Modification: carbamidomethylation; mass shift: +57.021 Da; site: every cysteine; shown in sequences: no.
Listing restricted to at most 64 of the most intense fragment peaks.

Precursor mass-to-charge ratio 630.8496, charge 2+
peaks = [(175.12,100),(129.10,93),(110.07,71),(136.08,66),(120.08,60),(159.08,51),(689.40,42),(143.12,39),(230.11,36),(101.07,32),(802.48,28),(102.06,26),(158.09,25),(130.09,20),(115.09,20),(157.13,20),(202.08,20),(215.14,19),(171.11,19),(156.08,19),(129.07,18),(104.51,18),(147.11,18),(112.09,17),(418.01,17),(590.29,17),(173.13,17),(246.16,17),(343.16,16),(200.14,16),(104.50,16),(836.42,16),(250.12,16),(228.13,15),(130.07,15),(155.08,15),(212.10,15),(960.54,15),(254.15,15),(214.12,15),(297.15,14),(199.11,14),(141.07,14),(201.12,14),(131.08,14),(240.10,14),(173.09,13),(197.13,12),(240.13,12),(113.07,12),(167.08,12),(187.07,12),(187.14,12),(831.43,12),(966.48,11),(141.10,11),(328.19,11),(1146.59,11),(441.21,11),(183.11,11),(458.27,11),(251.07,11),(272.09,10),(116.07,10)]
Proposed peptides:
1. TGAAGTIGITATAR (0.99)
Formula: C52H93N17O19; Calculated monoisotopic mass: 1259.6834 Da; Mass error: +1.0 ppm; Bonds covered: 7 of 13; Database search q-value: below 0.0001; Source protein: Tripartite tricarboxylate transporter family receptor (L490_3123, A0ABR4R9L6); Location: 69-82; Protein's organism: Bordetella bronchiseptica
Matched peaks: 175.12 = y1+ +R | 246.16 = y2+ +A | 689.40 = y7+ | 802.48 = y8+ +I | 960.54 = y10+ +GT | 159.08 = b2+ +TG | 230.11 = b3+ +A | 158.09 = y1-NH3+ | 141.07 = b2-H2O+ | 212.10 = b3-H2O+ | 441.21 = b6-H2O+ | 131.08 = a2+ | 112.09 = immonium R-NH3

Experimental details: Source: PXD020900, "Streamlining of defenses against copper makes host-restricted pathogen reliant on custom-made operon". The biological source of the sample is Bordetella bronchiseptica. Sample conditions: material: cells; medium: Stainer-Scholte medium. Proteolytic enzyme: trypsin. MS used: Q Exactive.